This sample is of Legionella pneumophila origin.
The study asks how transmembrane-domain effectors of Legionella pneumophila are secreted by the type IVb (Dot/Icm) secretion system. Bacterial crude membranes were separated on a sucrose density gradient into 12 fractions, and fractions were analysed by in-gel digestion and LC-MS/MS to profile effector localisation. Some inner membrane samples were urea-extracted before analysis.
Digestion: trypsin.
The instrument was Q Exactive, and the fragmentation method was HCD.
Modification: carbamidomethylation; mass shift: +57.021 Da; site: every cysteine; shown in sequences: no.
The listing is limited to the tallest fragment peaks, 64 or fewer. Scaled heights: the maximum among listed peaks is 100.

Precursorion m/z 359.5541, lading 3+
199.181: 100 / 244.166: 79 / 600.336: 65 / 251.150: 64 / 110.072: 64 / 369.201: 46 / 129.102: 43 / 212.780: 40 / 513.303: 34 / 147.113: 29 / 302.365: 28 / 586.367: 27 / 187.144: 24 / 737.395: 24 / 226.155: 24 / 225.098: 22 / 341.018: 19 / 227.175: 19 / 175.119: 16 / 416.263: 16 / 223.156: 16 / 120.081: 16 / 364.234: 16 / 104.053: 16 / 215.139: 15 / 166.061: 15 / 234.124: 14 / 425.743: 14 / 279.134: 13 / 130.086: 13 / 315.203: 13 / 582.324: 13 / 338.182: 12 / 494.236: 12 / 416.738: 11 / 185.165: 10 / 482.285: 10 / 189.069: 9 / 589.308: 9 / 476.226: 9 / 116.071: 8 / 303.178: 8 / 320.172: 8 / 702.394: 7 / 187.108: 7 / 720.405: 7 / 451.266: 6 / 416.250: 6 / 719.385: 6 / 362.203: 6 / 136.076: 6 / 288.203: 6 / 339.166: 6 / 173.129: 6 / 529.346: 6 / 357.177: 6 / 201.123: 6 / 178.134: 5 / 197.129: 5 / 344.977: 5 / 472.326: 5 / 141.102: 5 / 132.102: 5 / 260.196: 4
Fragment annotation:
y1 +K 147.113
y2 +P 244.166
y3 +A 315.203
y4 +T 416.250
y5 +P 513.303
y6 +S 600.336
y7 +H 737.395
y7^2 369.201
y8^2 +L 425.743
y9^2 +L 482.285
b2 +LL 227.175
y1-H2O 129.102
y1-NH3 130.086
y2-H2O 226.155
y6-H2O 582.324
y7-H2O 719.385
y8-H2O^2 416.738
a2 199.181
internal LH-CO 223.156
internal HS 225.098
internal LH 251.150
internal LHS-H2O 320.172
internal LHS 338.182
internal SPTA 357.177
internal LLH 364.234
internal LLHS 451.266
H immonium 110.072
Plausible peptides: {"LLLHSPTAPK": "99%"}
Elemental formula: C50H85N13O13; Calculated mass: 1075.6390 Da; Bonds covered: 9 of 9; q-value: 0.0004